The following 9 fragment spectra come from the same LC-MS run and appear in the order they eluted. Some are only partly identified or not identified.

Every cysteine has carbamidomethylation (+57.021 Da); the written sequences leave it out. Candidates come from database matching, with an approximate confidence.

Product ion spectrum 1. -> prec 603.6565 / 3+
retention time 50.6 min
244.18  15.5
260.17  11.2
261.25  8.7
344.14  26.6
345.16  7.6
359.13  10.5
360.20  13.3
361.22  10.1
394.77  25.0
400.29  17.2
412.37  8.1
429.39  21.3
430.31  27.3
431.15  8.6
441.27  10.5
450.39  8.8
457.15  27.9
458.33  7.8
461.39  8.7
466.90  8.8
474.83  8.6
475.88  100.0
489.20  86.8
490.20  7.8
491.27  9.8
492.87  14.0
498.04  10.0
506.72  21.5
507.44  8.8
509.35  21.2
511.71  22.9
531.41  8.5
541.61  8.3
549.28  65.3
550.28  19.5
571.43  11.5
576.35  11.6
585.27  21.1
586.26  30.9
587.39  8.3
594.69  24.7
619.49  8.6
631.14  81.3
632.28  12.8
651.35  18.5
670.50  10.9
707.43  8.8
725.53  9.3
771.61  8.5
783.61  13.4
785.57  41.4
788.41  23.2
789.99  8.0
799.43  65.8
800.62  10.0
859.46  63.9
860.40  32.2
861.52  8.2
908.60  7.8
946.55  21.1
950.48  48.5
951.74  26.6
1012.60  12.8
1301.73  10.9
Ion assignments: y2 244.18, y4 412.37, y5 509.35, y9 950.48, y9^2 475.88, y13^2 631.14, b6 549.28, b9 788.41, b9^2 394.77, b10 859.46, b10^2 430.31, b17^2 783.61, y5-H2O 491.27, b6 isotope 550.28, b10 isotope 860.40
Assignment: PAPSPVPAAAPQDTPPAPK
Reliability: fairly confident, 90%
Mods: none
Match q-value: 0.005

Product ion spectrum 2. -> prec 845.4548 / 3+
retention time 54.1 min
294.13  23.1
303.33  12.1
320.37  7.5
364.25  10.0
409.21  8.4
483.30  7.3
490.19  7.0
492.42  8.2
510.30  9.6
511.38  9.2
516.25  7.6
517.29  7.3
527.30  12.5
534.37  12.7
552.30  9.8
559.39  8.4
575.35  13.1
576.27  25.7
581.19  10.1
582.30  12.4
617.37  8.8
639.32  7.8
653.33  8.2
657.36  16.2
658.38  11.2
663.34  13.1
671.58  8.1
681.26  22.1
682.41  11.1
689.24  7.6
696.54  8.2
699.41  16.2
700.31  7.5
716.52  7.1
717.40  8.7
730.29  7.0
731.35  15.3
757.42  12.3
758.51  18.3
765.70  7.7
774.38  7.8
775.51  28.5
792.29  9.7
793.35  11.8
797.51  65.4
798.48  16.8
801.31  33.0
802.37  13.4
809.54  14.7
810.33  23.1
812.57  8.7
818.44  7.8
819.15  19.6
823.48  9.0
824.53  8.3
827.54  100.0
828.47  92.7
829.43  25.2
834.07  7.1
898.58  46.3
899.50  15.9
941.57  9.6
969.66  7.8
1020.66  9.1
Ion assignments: y8 797.51, y9 898.58, y10 969.66, b10 1020.66, b13^2 689.24, b16^2 819.15, b15-H2O^2 774.38, y8 isotope 798.48, y9 isotope 899.50
Assignment: TTVISQGHPVQTQSTATPAGLAVNR
Reliability: tentative, 45%
Other contenders: anything else, tentative, 55%

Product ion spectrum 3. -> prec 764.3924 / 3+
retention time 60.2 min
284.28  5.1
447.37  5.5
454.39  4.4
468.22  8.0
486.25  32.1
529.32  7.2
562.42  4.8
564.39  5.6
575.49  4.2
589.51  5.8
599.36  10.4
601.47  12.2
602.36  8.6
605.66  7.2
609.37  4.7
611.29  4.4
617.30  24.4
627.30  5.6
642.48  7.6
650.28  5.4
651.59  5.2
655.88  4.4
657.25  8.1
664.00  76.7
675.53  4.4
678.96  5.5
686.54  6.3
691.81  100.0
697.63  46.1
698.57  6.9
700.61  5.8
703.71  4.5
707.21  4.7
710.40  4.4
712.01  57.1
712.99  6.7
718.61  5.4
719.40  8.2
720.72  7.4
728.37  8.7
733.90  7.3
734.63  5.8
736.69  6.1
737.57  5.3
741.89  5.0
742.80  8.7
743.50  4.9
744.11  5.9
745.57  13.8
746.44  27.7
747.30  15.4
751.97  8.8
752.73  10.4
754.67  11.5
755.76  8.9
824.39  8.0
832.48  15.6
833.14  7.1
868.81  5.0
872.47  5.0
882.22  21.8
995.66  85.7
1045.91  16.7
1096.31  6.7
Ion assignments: y5 529.32, y14^2 712.01, y16^2 832.48, y17^2 882.22, y20^2 1045.91, y20^3 697.63, b6 627.30, y7-H2O 719.40, b6-H2O 609.37, a6 599.36
Assignment: VTTPEVQLPDNSGTNHAPSIGR picked at isotope +1
Reliability: leaning, 65%
Other contenders: VTTPEVQLPDN[+0.9840]SGTNHAPSIGR, doubtful, 10%; VTTPEVQLPDNSGTN[+0.9840]HAPSIGR, doubtful, 5%; anything else, doubtful, 20%

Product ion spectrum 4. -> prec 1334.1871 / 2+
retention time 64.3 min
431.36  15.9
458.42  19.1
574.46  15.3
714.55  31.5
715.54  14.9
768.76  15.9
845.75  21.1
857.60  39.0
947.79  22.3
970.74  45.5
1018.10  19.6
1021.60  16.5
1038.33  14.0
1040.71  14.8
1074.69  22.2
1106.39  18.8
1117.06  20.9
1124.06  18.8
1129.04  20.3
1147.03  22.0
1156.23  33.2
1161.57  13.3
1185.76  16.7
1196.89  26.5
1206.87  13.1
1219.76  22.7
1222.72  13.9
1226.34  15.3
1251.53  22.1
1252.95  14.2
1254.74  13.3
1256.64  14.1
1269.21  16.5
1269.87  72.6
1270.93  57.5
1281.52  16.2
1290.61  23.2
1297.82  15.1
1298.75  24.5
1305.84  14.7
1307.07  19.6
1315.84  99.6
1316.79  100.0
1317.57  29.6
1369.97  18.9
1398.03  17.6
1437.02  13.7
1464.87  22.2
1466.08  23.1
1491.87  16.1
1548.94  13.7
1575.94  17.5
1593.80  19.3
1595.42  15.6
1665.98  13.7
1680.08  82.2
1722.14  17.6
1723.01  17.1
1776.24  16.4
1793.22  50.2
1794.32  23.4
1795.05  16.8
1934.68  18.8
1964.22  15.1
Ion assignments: y5 458.42, y9 845.75, y11 1074.69, y15 1464.87, y17 1680.08, y18 1793.22, b7 574.46, b15 1398.03, b18 1722.14, b24^2 1156.23, y13-H2O 1252.95, b10-H2O 857.60, b11-H2O 970.74, b13-H2O 1185.76, a15 1369.97, b17-H2O or y16-NH3 1575.94, b18 isotope 1723.01, y18 isotope 1794.32
Assignment: SASAVTGTTVISQGHPVQTQSTATPAGL
Reliability: fairly confident, 85%
Other contenders: anything else, doubtful, 15%
Mods: none
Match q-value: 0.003

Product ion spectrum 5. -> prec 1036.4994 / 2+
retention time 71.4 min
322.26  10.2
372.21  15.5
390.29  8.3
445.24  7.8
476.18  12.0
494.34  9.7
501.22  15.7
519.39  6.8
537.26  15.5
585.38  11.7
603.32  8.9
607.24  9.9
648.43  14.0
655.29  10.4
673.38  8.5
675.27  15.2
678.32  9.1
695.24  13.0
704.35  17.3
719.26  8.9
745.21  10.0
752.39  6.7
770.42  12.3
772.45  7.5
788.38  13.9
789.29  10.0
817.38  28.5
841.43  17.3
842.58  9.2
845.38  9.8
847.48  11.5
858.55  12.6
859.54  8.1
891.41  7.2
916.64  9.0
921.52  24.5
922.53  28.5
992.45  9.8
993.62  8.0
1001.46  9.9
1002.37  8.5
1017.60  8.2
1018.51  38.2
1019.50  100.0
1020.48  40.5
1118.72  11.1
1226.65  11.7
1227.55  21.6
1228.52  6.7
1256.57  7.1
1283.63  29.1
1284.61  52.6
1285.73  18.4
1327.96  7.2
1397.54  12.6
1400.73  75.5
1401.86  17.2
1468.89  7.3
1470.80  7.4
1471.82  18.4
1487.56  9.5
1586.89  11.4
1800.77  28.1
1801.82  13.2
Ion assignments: -
Assignment: no peptide assigned

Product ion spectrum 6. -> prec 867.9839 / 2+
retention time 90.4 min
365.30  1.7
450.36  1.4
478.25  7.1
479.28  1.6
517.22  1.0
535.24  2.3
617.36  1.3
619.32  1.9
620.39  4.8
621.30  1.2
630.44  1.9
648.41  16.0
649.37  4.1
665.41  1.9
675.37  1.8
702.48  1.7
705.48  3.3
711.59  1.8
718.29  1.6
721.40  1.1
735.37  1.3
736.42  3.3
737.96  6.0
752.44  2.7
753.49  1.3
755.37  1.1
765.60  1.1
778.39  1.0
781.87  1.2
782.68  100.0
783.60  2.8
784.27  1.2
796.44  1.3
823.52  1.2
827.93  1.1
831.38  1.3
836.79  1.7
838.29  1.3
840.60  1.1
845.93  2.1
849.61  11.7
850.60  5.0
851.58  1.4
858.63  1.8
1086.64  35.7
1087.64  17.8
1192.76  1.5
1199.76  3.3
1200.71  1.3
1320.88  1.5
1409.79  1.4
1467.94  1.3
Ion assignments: y11 1086.64, y12 1199.76, y14^2 705.48, y16^2 782.68, b6 535.24, b7 648.41, a7 620.39, b7 isotope 649.37, y11 isotope 1087.64, y12 isotope 1200.71
Assignment: GLPGPLLPGAGEWGATLK picked at isotope +1
Reliability: fairly confident, 90%
Mods: none
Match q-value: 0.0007

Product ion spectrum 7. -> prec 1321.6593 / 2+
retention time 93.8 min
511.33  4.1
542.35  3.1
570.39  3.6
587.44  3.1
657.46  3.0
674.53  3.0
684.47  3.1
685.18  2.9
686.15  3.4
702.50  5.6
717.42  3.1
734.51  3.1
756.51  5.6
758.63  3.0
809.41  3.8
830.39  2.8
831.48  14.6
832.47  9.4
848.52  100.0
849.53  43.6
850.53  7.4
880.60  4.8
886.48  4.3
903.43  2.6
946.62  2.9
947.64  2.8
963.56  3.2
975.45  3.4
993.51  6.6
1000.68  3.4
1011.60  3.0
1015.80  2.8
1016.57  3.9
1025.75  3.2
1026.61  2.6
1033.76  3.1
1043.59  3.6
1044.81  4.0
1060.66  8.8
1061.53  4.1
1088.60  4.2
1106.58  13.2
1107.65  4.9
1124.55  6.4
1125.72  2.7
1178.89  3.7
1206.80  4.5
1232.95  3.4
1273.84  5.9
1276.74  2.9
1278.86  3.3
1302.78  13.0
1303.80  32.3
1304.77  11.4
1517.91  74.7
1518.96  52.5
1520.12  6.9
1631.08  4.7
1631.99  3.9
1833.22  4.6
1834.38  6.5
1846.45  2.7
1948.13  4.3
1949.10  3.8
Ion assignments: y4 511.33, y8 880.60, y11 1178.89, y14 1517.91, y15 1631.08, y18 1948.13, b9 1011.60, b10 1124.55, b10-H2O 1106.58, b10 isotope 1125.72, y14 isotope 1518.96, y18 isotope 1949.10
Assignment: YGQDMVDTTIPLEANLANAISYNK picked at isotope +1
Reliability: fairly confident, 90%
Mods: none
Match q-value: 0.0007

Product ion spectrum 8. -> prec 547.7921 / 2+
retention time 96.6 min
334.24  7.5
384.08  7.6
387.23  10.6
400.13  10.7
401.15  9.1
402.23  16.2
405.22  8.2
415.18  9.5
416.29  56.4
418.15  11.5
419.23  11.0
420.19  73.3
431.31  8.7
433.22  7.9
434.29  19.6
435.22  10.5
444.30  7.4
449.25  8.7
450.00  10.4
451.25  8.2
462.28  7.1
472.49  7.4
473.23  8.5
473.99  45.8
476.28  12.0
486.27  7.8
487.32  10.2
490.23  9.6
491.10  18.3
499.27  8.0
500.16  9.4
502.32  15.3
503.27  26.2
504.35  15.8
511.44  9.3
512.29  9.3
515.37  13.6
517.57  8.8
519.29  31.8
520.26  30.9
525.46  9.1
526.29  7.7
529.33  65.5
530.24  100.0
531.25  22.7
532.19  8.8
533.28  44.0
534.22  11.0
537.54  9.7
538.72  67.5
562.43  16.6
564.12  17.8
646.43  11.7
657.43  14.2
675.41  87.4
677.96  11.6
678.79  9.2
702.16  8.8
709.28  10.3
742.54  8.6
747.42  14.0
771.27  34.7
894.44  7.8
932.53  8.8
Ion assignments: y5 420.19, y6 533.28, y7 646.43, y8 747.42, y9 894.44, b4 449.25, b5 562.43, b6 675.41, b9 932.53, y5-H2O 402.23, b4-H2O 431.31, b6-H2O 657.43, prec-H2O^2 538.72, y6 isotope 534.22
Assignment: SLFTLLGAEGS
Reliability: confident, 99%
Mods: none
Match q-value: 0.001

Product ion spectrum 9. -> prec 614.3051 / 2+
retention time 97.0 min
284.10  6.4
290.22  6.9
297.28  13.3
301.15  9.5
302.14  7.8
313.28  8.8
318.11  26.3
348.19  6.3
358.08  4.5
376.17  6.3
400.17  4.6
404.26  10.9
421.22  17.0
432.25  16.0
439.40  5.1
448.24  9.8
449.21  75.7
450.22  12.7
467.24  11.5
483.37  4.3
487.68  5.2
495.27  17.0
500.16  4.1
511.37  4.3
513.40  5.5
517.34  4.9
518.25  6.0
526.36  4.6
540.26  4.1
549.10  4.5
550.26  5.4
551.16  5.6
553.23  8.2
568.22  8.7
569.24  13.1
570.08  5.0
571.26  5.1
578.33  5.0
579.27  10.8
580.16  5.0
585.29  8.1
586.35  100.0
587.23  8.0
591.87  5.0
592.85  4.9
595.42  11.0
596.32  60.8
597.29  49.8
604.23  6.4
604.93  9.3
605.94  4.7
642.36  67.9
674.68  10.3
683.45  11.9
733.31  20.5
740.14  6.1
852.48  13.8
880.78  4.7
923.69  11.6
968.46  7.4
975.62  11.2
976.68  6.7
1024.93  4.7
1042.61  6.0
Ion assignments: y4 376.17, y6 586.35, y7 733.31, b3 348.19, b4 495.27, b5 642.36, b7 852.48, a4 467.24, y6 isotope 587.23
Assignment: AEFFFPLATQG
Reliability: confident, 99%
Mods: none
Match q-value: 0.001

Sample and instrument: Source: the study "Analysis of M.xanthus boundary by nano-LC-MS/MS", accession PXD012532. The biological material was derived from Myxococcus xanthus DK 1622. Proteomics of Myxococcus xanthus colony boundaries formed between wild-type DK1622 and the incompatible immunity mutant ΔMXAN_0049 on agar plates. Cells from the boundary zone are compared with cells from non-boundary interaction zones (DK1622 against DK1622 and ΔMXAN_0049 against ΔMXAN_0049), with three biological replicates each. Sample details: strain: DK1622; material: colony cells from interaction zone; medium: CTT agar (1.5%); pairing: wild type with wild type (non-boundary); genotype: wild type. For digestion, trypsin was used. Instrument: LTQ Orbitrap Velos; fragmentation: CID. Low-resolution MS/MS; allow 0.5 m/z on fragment masses.